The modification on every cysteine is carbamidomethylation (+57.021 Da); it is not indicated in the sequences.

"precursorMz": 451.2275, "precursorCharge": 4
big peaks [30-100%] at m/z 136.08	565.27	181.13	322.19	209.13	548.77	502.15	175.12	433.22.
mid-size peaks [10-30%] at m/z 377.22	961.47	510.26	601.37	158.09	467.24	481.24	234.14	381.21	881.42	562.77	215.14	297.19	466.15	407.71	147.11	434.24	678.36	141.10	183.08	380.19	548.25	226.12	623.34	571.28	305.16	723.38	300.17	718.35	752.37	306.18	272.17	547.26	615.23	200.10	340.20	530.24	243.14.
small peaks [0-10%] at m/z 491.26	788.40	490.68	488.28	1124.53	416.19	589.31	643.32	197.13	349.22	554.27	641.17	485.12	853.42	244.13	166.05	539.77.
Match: DKEGLRDFYLDQFR
Reliability: high
PTMs: none | Molecular formula: C81H120N22O25 | Calculated monoisotopic mass: 1800.8795 Da | Share of listed intensity explained: 40% | Cleavages seen: 7 of 13 | Species: Mus musculus | Observed mass: 1800.881 Da | Order not shown by the fragments: D1-K2, E3-D7, D11-Q12
What each peak is: 136.08 = Y immonium; 158.09 = y1-NH3; 175.12 = y1; 226.12 = b2-H2O; 244.13 = b2; 305.16 = y2-NH3; 322.19 = y2; 407.71 = b7 2+; 433.22 = y3-NH3; 481.24 = b8 2+; 547.26 = y4-H2O; 548.25 = y4-NH3; 562.77 = b9 2+; 565.27 = y4; 678.36 = y5; 961.47 = b8; 1124.53 = b9

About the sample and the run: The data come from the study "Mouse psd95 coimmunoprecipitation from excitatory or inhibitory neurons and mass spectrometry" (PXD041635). Species: Mus musculus. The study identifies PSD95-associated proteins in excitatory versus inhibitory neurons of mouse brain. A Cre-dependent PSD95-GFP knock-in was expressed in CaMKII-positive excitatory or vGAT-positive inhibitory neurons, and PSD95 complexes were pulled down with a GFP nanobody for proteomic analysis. GFP nanobody immunoisolation; DTT reduction, IAA alkylation, TCA/acetone precipitation, trypsin/LysC digestion, HLB desalting; 20% of peptides analysed by nano-LC-MS/MS on a Q Exactive Plus with an 85 min gradient. Sample details: genotype: PSD95-GFP knock-in, Cre in CaMKII excitatory neurons; neuron type: excitatory; extract: GFP nanobody pull-down of PSD95 complexes. Enzyme used for proteolysis: trypsin. Fragmentation was done with HCD.